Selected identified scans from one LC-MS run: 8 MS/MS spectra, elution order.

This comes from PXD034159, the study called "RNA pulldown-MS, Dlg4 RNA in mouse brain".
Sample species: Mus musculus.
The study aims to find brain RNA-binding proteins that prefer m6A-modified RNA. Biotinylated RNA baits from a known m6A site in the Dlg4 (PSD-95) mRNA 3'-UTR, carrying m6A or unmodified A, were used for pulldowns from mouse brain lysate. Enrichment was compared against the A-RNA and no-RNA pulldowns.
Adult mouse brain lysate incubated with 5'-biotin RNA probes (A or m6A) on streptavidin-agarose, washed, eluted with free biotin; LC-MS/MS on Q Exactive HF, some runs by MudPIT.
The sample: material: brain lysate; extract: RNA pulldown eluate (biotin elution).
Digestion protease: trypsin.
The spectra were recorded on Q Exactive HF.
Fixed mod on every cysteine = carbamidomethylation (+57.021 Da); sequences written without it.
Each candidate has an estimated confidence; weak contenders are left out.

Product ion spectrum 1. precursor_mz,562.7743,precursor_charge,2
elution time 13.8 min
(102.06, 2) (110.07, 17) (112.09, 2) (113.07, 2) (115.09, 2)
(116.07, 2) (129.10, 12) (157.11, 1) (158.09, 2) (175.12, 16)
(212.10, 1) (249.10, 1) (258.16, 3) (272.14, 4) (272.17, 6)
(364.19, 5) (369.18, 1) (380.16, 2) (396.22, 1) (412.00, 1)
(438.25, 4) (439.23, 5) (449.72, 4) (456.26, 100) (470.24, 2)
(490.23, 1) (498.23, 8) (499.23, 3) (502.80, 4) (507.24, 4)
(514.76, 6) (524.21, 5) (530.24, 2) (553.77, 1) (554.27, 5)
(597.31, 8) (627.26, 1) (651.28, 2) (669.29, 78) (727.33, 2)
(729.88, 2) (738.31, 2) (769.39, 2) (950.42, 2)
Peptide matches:
1. AGPGDRDPPSR	90%
Fragment assignments:
Imm-R-NH3: 112.09
y1-H2O: 157.11
y1-NH3: 158.09
y1: 175.12
int(GPG): 212.10
int(DR): 272.14
y6++: 364.19
int(RDP): 369.18
b5-H2O: 380.16
y4-H2O: 438.25
y4-NH3: 439.23
y4: 456.26
y9-NH3++: 490.23
p-H2O++: 553.77
b6: 554.27
b7-H2O: 651.28
b7: 669.29

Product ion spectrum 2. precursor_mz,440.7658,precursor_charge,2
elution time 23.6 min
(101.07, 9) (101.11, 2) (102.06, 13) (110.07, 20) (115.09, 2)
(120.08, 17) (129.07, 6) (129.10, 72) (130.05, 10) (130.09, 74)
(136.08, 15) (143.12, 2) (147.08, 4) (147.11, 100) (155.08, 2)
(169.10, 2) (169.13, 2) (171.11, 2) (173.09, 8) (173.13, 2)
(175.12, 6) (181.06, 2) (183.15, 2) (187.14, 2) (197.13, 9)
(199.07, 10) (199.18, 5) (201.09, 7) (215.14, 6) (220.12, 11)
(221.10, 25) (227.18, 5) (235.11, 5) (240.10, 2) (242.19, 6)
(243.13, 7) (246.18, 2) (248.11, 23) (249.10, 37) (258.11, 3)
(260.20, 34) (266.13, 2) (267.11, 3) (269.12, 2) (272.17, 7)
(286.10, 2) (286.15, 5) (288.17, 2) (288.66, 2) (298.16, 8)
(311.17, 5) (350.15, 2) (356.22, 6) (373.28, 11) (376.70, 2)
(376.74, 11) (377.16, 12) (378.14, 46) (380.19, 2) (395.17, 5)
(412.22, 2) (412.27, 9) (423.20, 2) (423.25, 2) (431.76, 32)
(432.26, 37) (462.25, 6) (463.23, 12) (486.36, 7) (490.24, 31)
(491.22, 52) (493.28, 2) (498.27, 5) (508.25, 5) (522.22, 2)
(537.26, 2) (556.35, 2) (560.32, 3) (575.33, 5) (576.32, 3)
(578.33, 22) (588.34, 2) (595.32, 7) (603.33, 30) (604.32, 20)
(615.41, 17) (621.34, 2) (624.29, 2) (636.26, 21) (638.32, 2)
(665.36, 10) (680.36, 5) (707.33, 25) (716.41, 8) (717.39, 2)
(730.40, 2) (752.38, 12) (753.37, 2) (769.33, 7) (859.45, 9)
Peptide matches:
1. QHEIILK	99%
Fragment assignments:
a1: 101.07
Imm-K: 101.11
Imm-E: 102.06
Imm-H: 110.07
y1-H2O: 129.10
y1-NH3: 130.09
y1: 147.11
int(II-CO): 199.18
int(EI-CO): 215.14
int(II): 227.18
y2-H2O: 242.19
int(EI): 243.13
b2-H2O: 248.11
b2-NH3: 249.10
y2: 260.20
b2: 266.13
int(HE): 267.11
b5++: 311.17
int(EII): 356.22
y3: 373.28
y6++: 376.74
b3-H2O: 377.16
b3-NH3: 378.14
int(HEI): 380.19
b3: 395.17
p-H2O++: 431.76
y4: 486.36
b4-H2O: 490.24
b4-NH3: 491.22
int(HEII): 493.28
b4: 508.25
b5-H2O: 603.33
y5: 615.41
b5: 621.34
b6-H2O: 716.41
b6-NH3: 717.39

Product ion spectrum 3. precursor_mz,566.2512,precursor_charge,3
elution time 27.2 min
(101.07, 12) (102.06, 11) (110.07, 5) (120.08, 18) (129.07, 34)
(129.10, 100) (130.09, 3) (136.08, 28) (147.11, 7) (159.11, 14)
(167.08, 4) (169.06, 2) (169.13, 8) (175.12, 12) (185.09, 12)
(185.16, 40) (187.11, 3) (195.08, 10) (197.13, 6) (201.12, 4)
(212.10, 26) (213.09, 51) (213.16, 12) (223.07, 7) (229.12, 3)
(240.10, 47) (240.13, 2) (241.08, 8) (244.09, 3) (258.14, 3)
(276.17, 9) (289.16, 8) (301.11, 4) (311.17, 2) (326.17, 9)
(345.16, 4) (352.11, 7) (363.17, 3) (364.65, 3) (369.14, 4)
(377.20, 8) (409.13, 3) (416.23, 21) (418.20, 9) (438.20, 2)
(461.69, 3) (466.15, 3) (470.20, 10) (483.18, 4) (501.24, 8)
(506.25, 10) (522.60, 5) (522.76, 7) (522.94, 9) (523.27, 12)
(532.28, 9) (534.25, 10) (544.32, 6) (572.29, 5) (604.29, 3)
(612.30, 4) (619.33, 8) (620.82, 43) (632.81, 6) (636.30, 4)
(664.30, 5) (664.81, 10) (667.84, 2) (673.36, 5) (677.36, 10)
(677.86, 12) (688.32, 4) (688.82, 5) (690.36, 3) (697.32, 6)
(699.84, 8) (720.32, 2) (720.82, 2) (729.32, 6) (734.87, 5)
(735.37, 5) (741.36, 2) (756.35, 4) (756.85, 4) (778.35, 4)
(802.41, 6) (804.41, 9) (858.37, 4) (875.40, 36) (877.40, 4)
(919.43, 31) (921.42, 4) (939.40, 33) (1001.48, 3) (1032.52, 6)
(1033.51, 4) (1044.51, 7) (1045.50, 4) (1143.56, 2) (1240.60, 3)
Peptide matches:
1. [Gln->pyro-Glu]-QQEGGFKPNYM[Oxidation]ENR	99%
Fragment assignments:
Imm-Q: 101.07
Imm-E: 102.06
Imm-F: 120.08
Imm-Y: 136.08
y1: 175.12
a2: 212.10
b2-NH3: 223.07
b2: 240.10
int(EGG): 244.09
y2: 289.16
b3-NH3: 352.11
y5++: 364.65
b3: 369.14
b4-NH3: 409.13
y3: 418.20
y7-CH4SO++: 438.20
y7-NH3++: 461.69
b5-NH3: 466.15
y7++: 470.20
b5: 483.18
y4-CH4SO: 501.24
y8++: 534.25
y10-CH4SO++: 604.29
y11-CH4SO++: 632.81
y10++: 636.30
y5-CH4SO: 664.30
y11++: 664.81
y12-H2O++: 720.32
y12-NH3++: 720.82
y12++: 729.32
y6-CH4SO: 778.35
y7-CH4SO: 875.40
y7: 939.40
Apparently also in the isolation window: VLDNAIETEK, charge 2, m/z 566.30; its peaks: y1 147.11, b2 213.16, y3 377.20, y4 506.25, y5 619.33, y7 804.41, y8 919.43, y9 1032.52

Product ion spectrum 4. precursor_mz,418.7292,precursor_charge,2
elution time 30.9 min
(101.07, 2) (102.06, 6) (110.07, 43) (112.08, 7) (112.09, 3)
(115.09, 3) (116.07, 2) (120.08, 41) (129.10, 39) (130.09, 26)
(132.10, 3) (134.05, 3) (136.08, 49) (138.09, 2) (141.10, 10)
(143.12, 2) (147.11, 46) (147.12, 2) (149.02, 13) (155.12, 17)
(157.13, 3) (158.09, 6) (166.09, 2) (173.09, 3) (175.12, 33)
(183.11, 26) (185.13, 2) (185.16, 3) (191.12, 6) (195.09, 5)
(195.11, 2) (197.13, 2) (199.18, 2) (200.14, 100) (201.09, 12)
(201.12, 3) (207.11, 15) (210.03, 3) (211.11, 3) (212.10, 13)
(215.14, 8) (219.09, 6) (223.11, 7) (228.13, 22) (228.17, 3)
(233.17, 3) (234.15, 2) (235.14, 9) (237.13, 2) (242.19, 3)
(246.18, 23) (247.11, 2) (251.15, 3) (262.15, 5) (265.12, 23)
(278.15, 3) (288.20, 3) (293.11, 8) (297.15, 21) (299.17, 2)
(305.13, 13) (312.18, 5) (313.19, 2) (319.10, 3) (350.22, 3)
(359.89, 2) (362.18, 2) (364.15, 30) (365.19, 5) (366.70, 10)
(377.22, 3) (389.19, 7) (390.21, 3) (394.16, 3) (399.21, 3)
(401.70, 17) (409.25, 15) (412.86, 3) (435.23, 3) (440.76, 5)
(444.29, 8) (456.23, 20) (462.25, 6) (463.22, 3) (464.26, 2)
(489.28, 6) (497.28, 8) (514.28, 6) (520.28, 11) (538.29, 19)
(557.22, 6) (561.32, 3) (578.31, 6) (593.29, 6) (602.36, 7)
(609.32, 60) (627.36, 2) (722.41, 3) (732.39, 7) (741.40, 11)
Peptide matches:
1. NLAEYVK	99%
Fragment assignments:
Imm-E: 102.06
y1-H2O: 129.10
y1-NH3: 130.09
Imm-Y: 136.08
y1: 147.11
a2: 200.14
b2-NH3: 211.11
b2: 228.13
y2-H2O: 228.17
y2: 246.18
b3: 299.17
int(AEY): 364.15
int(AEYV): 463.22
y4-H2O: 520.28
y4: 538.29
y5: 609.32
y6: 722.41

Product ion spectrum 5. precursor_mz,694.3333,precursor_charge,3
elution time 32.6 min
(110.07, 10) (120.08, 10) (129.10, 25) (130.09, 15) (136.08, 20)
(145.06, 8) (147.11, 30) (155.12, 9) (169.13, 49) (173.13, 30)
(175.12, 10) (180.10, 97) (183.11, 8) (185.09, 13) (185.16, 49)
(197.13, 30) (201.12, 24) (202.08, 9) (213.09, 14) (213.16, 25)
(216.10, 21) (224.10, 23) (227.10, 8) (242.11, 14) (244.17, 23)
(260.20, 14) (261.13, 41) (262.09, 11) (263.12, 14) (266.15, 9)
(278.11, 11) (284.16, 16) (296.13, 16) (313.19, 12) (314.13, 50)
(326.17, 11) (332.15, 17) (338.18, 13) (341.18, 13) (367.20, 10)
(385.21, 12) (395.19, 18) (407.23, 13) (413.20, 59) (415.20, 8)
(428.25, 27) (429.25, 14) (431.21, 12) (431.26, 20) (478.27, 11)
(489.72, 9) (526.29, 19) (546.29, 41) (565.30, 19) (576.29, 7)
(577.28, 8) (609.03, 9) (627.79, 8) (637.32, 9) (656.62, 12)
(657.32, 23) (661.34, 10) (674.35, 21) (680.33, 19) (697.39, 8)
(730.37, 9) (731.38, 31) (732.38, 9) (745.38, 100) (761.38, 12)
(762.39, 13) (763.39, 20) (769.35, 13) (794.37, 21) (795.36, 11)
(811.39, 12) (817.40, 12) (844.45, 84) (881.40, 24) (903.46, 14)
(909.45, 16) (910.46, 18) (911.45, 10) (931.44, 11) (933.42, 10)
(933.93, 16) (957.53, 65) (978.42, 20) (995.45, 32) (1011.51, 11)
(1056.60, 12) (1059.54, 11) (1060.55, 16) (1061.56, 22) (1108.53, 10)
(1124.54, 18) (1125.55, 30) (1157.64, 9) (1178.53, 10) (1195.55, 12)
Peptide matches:
1. GSPVSQGSSVSLNSNDSAM[Oxidation]LK	99%
Fragment assignments:
y1-H2O: 129.10
y1-NH3: 130.09
b2: 145.06
y1: 147.11
b3-H2O: 224.10
b3: 242.11
y2: 260.20
a4: 313.19
b4: 341.18
y3: 407.23
y4: 478.27
y9-NH3++: 489.72
y5: 565.30
y6: 680.33
y7-CH4SO: 730.37
b9-H2O: 769.35
y7: 794.37
y8: 881.40
y18-H2O++: 911.45
y9-CH4SO: 931.44
y9-NH3: 978.42
y9: 995.45
y10: 1108.53
y11-NH3: 1178.53
y11: 1195.55

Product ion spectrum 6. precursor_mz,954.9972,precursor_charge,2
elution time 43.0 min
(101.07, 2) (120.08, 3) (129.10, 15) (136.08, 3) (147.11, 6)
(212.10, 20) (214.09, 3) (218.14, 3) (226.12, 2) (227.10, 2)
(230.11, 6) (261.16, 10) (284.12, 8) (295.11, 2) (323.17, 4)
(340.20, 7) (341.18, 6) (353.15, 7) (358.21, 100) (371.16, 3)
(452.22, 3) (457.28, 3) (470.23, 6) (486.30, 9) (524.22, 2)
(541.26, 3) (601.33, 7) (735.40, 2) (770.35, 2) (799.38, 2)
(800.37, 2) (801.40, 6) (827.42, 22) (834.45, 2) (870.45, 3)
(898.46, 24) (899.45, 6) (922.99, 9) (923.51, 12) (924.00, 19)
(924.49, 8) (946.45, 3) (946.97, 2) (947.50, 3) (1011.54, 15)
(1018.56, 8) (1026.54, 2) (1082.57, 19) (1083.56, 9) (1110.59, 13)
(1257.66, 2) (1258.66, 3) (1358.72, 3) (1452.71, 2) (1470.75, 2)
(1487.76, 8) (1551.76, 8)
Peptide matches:
1. KFM[Oxidation]QTFVLAPEGSVPNK	99%
Fragment assignments:
Imm-Q: 101.07
Imm-F: 120.08
y1-H2O: 129.10
y1: 147.11
int(PN): 212.10
int(PE): 227.10
int(QT): 230.11
y2: 261.16
int(PEG): 284.12
int(FM[Oxidation]): 295.11
y3-H2O: 340.20
y3-NH3: 341.18
y3: 358.21
int(PEGS): 371.16
y4: 457.28
int(FM[Oxidation]QT): 524.22
y6: 601.33
b6: 799.38
y8: 827.42
b7-CH4SO: 834.45
b8: 1011.54
b9: 1082.57
y13: 1358.72
b13: 1452.71

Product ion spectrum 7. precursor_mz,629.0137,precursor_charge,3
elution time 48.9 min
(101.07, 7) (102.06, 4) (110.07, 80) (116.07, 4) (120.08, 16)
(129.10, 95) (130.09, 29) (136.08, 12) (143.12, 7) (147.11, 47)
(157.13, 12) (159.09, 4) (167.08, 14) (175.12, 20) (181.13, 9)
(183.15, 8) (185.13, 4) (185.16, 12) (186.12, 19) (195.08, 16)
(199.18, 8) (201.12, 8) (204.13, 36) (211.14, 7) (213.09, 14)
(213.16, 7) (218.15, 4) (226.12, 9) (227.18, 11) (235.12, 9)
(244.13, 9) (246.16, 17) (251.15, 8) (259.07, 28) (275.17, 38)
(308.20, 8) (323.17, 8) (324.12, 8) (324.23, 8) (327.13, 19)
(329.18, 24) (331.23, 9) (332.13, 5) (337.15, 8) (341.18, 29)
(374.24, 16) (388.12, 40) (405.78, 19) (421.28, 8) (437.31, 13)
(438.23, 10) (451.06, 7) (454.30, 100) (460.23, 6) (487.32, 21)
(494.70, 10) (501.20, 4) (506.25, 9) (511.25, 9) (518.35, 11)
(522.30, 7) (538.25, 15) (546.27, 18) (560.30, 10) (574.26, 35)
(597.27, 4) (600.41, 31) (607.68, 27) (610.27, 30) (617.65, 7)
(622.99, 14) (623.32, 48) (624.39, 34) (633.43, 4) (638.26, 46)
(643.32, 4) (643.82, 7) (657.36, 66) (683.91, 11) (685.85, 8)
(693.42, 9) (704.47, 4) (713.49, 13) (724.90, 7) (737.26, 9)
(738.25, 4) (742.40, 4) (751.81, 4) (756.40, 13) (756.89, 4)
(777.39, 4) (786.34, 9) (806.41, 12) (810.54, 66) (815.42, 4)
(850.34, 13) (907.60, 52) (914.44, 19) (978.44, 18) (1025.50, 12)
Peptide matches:
1. [Gln->pyro-Glu]-QM[Oxidation]ELHPDKPPILLVAGK	99%
Fragment assignments:
Imm-Q: 101.07
Imm-E: 102.06
Imm-H: 110.07
y1-H2O: 129.10
y1-NH3: 130.09
y1: 147.11
int(PI-CO): 183.15
int(LV-CO): 185.16
y2-H2O: 186.12
b2-CH4SO: 195.08
int(IL-CO): 199.18
y2: 204.13
int(PI): 211.14
int(PD): 213.09
int(LV): 213.16
int(IL): 227.18
int(HP): 235.12
int(DK): 244.13
int(LH): 251.15
b2: 259.07
y3: 275.17
int(PPI): 308.20
b3-CH4SO: 324.12
int(PIL): 324.23
int(PDK): 341.18
y4: 374.24
b3: 388.12
y8++: 405.78
int(PPIL): 421.28
int(PILL): 437.31
int(PDKP): 438.23
y9++: 454.30
y5: 487.32
b4: 501.20
y10++: 518.35
b9++: 538.25
b5-CH4SO: 574.26
y6: 600.41
p-CH4SO+++: 607.68
a5: 610.27
y12++: 624.39
int(PPILLV): 633.43
b5: 638.26
b11++: 643.32
y13-H2O++: 683.91
y7: 713.49
b13++: 756.40
b7-CH4SO: 786.34
y8: 810.54
b7: 850.34
y9: 907.60
b8-CH4SO: 914.44
b8: 978.44

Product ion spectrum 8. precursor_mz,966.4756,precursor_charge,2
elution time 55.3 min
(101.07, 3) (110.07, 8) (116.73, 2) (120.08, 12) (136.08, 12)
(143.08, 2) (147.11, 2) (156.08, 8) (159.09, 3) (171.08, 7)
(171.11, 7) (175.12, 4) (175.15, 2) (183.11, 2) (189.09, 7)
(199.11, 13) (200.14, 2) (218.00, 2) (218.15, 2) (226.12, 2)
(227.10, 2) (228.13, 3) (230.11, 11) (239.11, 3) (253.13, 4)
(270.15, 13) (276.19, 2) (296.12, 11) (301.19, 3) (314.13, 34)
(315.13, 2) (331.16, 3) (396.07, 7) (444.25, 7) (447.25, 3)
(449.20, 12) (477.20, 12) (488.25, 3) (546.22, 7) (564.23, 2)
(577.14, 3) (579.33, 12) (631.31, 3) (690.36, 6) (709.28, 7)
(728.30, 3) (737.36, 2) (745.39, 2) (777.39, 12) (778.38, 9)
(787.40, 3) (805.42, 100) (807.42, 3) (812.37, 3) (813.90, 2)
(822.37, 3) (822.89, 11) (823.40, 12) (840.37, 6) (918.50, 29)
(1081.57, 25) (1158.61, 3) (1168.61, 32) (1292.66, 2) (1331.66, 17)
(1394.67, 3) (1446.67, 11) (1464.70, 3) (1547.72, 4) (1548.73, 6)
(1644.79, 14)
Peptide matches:
1. TSVPTDYSYLPEGSFIR	99%
Fragment assignments:
Imm-F: 120.08
Imm-Y: 136.08
b2-H2O: 171.08
int(PT-CO): 171.11
y1: 175.12
b2: 189.09
int(PT): 199.11
int(PE): 227.10
b3-H2O: 270.15
int(PTD-H2O): 296.12
int(PTD): 314.13
int(PTDY): 477.20
int(PTDYS): 564.23
y5: 579.33
int(PEGSFI): 631.31
y6-H2O: 690.36
y7-H2O: 787.40
y7: 805.42
y14-H2O++: 813.90
y14++: 822.89
y8: 918.50
y9: 1081.57
y10: 1168.61
y11: 1331.66
y12: 1446.67
y13: 1547.72
y13 M+1: 1548.73
y14: 1644.79